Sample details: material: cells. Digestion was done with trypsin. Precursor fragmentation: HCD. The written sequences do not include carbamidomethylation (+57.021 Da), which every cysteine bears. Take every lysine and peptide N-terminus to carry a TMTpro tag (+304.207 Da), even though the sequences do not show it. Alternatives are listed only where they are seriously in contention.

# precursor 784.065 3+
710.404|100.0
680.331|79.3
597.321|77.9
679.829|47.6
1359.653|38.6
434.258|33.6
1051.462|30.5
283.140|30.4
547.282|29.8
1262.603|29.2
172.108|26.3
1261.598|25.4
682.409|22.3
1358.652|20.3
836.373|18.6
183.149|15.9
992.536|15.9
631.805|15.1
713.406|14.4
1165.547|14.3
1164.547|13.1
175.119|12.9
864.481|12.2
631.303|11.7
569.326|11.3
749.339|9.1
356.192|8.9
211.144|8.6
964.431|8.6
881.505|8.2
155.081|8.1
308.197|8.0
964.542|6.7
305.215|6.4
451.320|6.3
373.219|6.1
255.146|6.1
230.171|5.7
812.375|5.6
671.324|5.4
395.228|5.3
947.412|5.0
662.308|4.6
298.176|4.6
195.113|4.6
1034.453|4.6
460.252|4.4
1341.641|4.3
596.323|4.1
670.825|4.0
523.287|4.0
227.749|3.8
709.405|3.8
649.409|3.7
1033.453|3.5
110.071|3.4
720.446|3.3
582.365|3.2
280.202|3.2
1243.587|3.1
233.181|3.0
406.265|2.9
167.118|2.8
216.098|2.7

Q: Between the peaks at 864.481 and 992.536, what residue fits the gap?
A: It works out to 128.055, which fits glutamine (Q) (residue mass 128.059).

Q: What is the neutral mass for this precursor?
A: 2349.173 Da; that is (m/z − 1.00728) times 3.

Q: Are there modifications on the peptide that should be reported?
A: No reportable modification.

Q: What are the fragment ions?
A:
710.404,b3
597.321,b2
679.829,y13++
434.258,b1
1051.462,y10
283.140,int. PGQ
547.282,y5
1262.603,y12 iso1
1261.598,y12
682.409,a3
1358.652,y13
836.373,y8
183.149,int. IP-CO
992.536,b6
631.805,y12++ iso1
1165.547,y11 iso1
1164.547,y11
175.119,y1
864.481,b5
631.303,y12++
569.326,a2
749.339,y7
356.192,y3-NH3
211.144,int. IP
964.431,y9
155.081,int. PG
308.197,int. PPL
964.542,a6
305.215,cleaved tag
373.219,y3
812.375,y16-NH3++
671.324,y13-H2O++ iso1
395.228,int. PPLS
947.412,y9-NH3
662.308,y6
298.176,int. PLS
195.113,int. PP
1034.453,y10-H2O iso1
460.252,y4
670.825,y13-H2O++
523.287,int. PPLSQ
1033.453,y10-H2O
1243.587,y12-H2O
406.265,a1
167.118,int. PP-CO
216.098,int. SQ

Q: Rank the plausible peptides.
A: {"EYIPGQPPLSQSSDSSPTR": "secure, 99%"}